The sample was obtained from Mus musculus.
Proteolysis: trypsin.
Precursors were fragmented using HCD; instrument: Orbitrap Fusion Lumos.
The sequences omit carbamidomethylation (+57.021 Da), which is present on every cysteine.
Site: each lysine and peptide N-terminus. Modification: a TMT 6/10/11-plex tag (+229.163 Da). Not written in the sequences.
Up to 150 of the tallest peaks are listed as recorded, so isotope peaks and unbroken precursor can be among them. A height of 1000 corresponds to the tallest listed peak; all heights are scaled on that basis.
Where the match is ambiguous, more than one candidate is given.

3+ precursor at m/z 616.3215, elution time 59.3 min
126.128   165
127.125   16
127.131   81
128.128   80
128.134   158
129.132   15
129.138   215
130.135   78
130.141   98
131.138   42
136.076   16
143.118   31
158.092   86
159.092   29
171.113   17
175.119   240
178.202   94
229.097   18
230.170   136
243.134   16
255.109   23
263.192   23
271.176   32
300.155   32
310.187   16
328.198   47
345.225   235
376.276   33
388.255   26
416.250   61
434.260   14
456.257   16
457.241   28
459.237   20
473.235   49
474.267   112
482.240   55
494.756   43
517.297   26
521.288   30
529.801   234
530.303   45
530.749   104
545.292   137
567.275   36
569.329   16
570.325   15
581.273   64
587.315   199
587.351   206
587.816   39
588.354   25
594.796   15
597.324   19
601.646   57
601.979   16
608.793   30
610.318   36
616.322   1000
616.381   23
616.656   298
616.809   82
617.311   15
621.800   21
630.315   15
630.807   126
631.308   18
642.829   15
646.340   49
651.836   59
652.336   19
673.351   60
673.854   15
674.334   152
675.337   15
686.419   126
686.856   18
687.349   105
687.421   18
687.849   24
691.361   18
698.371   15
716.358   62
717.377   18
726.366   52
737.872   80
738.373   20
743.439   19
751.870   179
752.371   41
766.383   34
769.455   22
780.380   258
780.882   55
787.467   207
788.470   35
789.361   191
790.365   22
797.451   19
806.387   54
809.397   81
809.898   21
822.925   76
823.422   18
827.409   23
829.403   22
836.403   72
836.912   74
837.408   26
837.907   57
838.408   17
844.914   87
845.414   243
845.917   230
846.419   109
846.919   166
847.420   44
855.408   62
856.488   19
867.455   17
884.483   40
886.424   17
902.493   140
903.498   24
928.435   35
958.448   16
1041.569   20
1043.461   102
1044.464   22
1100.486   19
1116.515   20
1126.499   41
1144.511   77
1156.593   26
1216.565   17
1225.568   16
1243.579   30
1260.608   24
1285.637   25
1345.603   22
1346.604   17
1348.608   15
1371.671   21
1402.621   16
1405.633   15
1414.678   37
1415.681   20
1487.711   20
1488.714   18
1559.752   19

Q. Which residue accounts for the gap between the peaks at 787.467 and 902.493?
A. The step is 115.026; aspartate (D) has residue mass 115.027 and matches it.

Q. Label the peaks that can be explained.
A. 126.128: reporter ion, 127.125: reporter ion, 127.131: reporter ion, 128.128: reporter ion, 128.134: reporter ion, 129.132: reporter ion, 129.138: reporter ion, 130.135: reporter ion, 130.141: reporter ion, 131.138: reporter ion, 143.118: internal GL-CO, 158.092: y1-NH3, 159.092: immonium W, 171.113: internal GL, 175.119: y1, 230.170: intact tag, 243.134: internal IE, 271.176: y2-NH3, 300.155: internal IEG, 328.198: y3-NH3, 345.225: y3, 388.255: a1, 416.250: b1, 456.257: y4-H2O, 457.241: y4-NH3, 473.235: b5^2+, 474.267: y4, 517.297: a2, 521.288: y9-NH3^2+, 529.801: y9^2+, 530.303: y9^2+ isotope, 530.749: b6^2+, 545.292: b2, 570.325: y5-NH3, 581.273: b7^2+, 587.315: y10^2+, 587.351: y5, 587.816: y10^2+ isotope, 588.354: y5 isotope, 610.318: precursor-H2O^3+, 616.322: precursor^3+, 616.656: precursor^3+ isotope, 621.800: b8-H2O^2+, 630.807: b8^2+, 631.308: b8^2+ isotope, 642.829: y11-H2O^2+, 646.340: a3, 651.836: y11^2+, 652.336: y11^2+ isotope, 674.334: b3, 675.337: b3 isotope, 686.419: y6, 687.349: b9^2+, 687.421: y6 isotope, 687.849: b9^2+ isotope, 716.358: y12^2+, 751.870: b10^2+, 752.371: b10^2+ isotope, 769.455: y7-H2O, 780.380: b11^2+, 780.882: b11^2+ isotope, 787.467: y7, 788.470: y7 isotope, 789.361: b4, 790.365: b4 isotope, 884.483: y8-H2O, 902.493: y8, 903.498: y8 isotope, 928.435: b5-NH3, 1041.569: y9-NH3, 1043.461: b6-NH3, 1044.464: b6-NH3 isotope, 1144.511: b7-NH3, 1156.593: y10-NH3, 1243.579: b8-NH3, 1260.608: b8, 1285.637: y11-NH3, 1414.678: y12-NH3, 1415.681: y12-NH3 isotope, 1559.752: b11

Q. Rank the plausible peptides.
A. WEEDRDTVIEGLR (almost certain, 99%)